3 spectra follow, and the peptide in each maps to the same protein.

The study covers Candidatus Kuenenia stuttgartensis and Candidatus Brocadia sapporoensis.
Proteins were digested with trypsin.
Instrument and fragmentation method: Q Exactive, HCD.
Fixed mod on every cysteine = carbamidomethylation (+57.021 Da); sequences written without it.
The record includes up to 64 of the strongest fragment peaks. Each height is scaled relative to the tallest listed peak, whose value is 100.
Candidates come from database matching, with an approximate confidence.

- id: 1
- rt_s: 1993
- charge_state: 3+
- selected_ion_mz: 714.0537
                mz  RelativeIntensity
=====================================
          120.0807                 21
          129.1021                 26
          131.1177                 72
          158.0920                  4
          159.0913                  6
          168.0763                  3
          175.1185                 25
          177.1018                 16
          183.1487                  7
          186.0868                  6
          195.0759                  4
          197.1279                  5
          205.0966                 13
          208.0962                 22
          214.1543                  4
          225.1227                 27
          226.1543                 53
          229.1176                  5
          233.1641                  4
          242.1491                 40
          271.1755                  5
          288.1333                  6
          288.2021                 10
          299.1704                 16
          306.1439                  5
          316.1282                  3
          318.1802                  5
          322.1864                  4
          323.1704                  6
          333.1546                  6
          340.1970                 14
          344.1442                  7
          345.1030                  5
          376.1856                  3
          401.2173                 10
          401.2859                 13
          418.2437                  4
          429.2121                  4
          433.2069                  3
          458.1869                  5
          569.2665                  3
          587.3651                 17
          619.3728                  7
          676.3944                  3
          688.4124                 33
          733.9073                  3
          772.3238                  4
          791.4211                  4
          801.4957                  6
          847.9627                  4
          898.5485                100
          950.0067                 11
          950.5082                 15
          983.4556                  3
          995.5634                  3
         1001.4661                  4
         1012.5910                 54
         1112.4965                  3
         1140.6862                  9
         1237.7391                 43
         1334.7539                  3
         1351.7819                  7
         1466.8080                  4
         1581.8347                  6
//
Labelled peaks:
120.08 → F immonium
158.09 → y1-NH3
159.09 → W immonium
175.12 → y1
177.10 → GF-CO internal
186.09 → QG internal
205.10 → GF internal
214.15 → a2
225.12 → b2-NH3
226.15 → PK internal
229.12 → LD internal
242.15 → b2
271.18 → a3
288.13 → TW internal
288.20 → y2
299.17 → b3
318.18 → GFL internal
333.15 → QGF internal
340.20 → NPK internal
344.14 → LDD internal
345.10 → DDN internal
376.19 → FLD internal
401.22 → ITW internal
401.29 → y3
429.21 → b4-NH3
433.21 → GFLD internal
458.19 → LDDN internal
587.37 → y4
619.37 → y10(2+)
676.39 → y11(2+)
688.41 → y5
733.91 → y12(2+)
791.42 → y13(2+)
801.50 → y6
847.96 → y14(2+)
898.55 → y7
950.01 → y16(2+)
950.51 → y16(2+) iso1
995.56 → y8-NH3
1012.59 → y8
1140.69 → y9
1237.74 → y10
1334.75 → y11-NH3
1351.78 → y11
1466.81 → y12
1581.83 → y13
Possible identities:
#1 LQGFLDDNPKNPITWLIR (confidence 99%)

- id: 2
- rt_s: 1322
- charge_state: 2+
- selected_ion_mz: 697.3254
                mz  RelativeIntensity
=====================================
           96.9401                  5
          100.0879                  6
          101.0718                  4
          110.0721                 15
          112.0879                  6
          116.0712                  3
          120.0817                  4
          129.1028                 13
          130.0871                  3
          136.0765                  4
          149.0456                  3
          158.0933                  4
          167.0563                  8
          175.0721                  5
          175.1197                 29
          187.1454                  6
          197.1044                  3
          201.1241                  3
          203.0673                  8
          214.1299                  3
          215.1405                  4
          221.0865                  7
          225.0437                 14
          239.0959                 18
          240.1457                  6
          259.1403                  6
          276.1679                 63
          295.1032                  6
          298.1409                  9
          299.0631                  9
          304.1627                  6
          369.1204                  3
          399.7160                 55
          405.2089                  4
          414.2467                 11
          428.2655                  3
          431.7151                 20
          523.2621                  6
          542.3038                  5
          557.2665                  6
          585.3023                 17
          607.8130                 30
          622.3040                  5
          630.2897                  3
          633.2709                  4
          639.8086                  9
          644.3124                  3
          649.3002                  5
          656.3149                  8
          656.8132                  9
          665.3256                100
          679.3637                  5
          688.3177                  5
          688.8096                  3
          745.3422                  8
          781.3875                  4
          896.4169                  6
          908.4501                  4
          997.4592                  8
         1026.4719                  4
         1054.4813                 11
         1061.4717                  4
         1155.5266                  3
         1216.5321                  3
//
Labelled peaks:
112.09 → R-NH3 immonium
158.09 → y1-NH3
175.07 → a2
175.12 → y1
203.07 → b2
259.14 → y2-NH3
276.17 → y2
298.14 → b3-H2O
399.72 → y7-CH4SO(2+)
405.21 → y3
431.72 → y7(2+)
585.30 → y5-CH4SO
607.81 → y11-CH4SO(2+)
639.81 → y11(2+)
649.30 → y5
665.33 → p-CH4SO(2+)
688.32 → p-H2O(2+)
688.81 → p-NH3(2+)
1054.48 → b10-CH4SO
1061.47 → y9-NH3
1155.53 → b11-CH4SO
Possible identities:
#1 DSLTDGRPM(ox)ETR (confidence 99%)

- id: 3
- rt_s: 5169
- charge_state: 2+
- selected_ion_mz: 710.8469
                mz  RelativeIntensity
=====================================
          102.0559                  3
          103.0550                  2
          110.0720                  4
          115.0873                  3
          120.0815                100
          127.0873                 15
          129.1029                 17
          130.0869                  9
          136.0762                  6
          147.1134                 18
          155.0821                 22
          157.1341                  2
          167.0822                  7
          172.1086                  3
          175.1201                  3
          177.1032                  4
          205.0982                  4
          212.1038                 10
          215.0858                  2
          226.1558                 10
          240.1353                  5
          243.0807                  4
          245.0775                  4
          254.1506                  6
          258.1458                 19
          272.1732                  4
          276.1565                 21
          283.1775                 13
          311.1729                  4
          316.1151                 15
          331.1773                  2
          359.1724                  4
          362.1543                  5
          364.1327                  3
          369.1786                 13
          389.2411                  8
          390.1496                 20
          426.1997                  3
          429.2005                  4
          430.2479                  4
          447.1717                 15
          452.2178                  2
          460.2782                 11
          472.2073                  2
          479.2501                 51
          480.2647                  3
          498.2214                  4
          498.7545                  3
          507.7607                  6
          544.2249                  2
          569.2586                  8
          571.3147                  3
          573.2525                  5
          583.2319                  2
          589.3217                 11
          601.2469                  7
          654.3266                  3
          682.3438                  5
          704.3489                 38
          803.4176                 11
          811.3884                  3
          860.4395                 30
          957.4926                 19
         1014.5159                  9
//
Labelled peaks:
102.06 → E immonium
120.08 → F immonium
127.09 → GP-CO internal
129.10 → y1-H2O
130.09 → y1-NH3
147.11 → y1
155.08 → GP internal
177.10 → FG-CO internal
205.10 → FG internal
212.10 → GPG internal
243.08 → b2-NH3
245.08 → DE internal
254.15 → PGV internal
258.15 → y2-H2O
276.16 → y2
311.17 → GPGV internal
316.12 → DEA internal
359.17 → FGPG internal
369.18 → PGVD internal
389.24 → y3
390.15 → b3-NH3
429.20 → DEAI internal
447.17 → b4-NH3
460.28 → y4
479.25 → y9(2+)
498.22 → PGVDE internal
498.75 → y10-H2O(2+)
507.76 → y10(2+)
544.22 → b5-NH3
569.26 → PGVDEA internal
571.31 → y5-H2O
589.32 → y5
601.25 → b6-NH3
704.35 → y6
803.42 → y7
860.44 → y8
957.49 → y9
1014.52 → y10
Possible identities:
#1 QMFGPGVDEAIEK (confidence 99%)

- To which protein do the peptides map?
  Nitrite oxidoreductase subunit B (narH, Q1PZD5, Kuenenia stuttgartiensis).

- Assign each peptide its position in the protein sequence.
  DSLTDGRPMETR (246-257), LQGFLDDNPKNPITWLIR (268-285), QMFGPGVDEAIEK (318-330).

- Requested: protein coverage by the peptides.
  43 of 410 amino acid residues (10%).